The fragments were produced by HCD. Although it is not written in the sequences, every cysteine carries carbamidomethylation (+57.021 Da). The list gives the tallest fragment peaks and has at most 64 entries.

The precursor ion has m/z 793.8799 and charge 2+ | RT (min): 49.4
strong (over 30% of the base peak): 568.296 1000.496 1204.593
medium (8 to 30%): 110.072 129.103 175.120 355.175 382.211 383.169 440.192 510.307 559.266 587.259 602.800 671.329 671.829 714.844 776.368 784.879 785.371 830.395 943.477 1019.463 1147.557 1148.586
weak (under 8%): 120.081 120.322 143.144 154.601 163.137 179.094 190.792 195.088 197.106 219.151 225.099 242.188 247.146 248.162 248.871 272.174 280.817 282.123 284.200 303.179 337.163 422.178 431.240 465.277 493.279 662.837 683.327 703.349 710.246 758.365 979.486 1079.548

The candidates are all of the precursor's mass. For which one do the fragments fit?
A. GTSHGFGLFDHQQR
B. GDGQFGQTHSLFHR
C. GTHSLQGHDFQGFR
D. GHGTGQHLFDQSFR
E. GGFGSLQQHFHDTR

The peptide is GTSHGFGLFDHQQR (A). Matched b and y ions per candidate: 17 for A, 1 for B, 5 for C, 2 for D and 1 for E.

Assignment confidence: confident
Fragment ions: {"immonium H": 110.072, "immonium F": 120.081, "y1": 175.120, "internal HG": 195.088, "internal SH-CO": 197.106, "internal SH": 225.099, "internal SHG": 282.123, "y2": 303.179, "a4": 355.175, "b4": 383.169, "b5-H2O": 422.178, "y3": 431.240, "b5": 440.192, "a6": 559.266, "y4": 568.296, "b6": 587.259, "y10^2": 602.800, "y11^2": 671.329, "y11^2 13C": 671.829, "y5": 683.327, "y12^2": 714.844, "prec-H2O^2": 784.879, "prec-NH3^2": 785.371, "y6": 830.395, "y7": 943.477, "y8": 1000.496, "b10": 1019.463, "y9": 1147.557, "y10": 1204.593}